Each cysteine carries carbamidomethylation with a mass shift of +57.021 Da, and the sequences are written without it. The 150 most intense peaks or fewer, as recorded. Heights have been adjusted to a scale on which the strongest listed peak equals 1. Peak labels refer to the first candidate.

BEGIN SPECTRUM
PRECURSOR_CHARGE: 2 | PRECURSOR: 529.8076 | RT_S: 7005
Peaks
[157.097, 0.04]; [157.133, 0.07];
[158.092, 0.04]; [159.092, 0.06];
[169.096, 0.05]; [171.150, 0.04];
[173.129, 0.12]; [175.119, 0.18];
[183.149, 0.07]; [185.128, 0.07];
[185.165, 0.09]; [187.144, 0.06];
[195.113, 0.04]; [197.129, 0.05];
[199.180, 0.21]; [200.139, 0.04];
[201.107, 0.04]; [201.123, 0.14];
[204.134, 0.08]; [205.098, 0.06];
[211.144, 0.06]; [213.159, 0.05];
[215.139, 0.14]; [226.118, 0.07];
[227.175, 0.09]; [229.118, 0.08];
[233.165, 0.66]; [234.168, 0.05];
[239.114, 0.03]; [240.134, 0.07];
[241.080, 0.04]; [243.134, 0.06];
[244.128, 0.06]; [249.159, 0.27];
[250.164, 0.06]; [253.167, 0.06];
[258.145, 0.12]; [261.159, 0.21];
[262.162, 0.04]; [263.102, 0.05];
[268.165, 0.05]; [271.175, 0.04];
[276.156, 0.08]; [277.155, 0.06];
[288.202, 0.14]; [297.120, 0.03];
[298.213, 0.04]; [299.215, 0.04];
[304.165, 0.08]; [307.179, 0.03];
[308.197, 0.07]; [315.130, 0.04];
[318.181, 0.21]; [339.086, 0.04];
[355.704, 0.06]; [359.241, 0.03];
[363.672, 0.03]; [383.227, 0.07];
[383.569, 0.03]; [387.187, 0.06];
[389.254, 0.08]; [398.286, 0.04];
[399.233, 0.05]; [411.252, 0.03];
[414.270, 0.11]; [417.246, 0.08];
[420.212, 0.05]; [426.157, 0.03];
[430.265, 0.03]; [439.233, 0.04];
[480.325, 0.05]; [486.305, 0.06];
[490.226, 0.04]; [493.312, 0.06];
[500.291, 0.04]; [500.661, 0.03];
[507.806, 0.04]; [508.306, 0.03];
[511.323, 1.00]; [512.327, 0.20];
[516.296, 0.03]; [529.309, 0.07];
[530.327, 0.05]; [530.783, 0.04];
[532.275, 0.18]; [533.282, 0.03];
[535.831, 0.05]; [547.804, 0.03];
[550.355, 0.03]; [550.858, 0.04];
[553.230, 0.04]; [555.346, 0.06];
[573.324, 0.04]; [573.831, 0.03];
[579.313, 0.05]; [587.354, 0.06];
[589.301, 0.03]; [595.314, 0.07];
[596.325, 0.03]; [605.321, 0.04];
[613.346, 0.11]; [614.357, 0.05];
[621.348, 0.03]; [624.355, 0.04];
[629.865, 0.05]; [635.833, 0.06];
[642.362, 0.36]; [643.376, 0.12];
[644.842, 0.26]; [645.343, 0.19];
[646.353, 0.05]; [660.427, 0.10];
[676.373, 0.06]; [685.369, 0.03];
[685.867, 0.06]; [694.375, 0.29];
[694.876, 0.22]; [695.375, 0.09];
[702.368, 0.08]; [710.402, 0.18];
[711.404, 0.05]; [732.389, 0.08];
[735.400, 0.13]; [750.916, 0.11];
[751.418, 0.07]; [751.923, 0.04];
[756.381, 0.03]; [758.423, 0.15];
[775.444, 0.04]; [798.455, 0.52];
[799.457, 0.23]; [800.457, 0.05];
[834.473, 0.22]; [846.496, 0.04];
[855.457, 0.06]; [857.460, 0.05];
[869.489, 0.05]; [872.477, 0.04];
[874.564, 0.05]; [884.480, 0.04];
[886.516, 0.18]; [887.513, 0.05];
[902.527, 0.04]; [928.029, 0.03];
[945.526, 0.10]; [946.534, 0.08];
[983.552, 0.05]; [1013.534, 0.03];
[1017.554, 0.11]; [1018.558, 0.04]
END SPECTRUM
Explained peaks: y2 204.134 | a2 233.165 | a2+i 234.168 | b2 261.159 | b2+i 262.162 | int(PIG) 268.165 | int(FGV) 304.165 | int(PPI) 308.197 | b3 318.181 | a4 389.254 | y4 414.270 | b4 417.246 | y5 511.323 | y5+i 512.327 | y6 642.362 | y8 798.455 | y8+i 799.457 | y8+2i 800.457 | y9 945.526 | y9+i 946.534
What it could be:
1. LFGVMPPIGK [99%]
Chemical formula: C51H83N11O11S; Monoisotopic mass: 1057.5994 Da; Explained intensity: 32%; Backbone bonds with an ion: 7 of 9; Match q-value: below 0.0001; Protein: Uncharacterized protein aq_1854 (aq_1854, O67706); Protein positions: 108-117; Precursor neutral mass: 1057.601 Da

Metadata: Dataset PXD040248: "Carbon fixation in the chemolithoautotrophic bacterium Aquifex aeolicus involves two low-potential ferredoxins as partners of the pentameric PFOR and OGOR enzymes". The sample was prepared from Aquifex aeolicus. Sample details: strain: VF5; material: cells; medium: SME mineral medium with thiosulfate under H2/CO2; time: late exponential phase; extract: total protein extract (5% SDS), S-Trap digestion. Protein cleavage by trypsin. Instrument used: Q Exactive. Fragmentation used: HCD.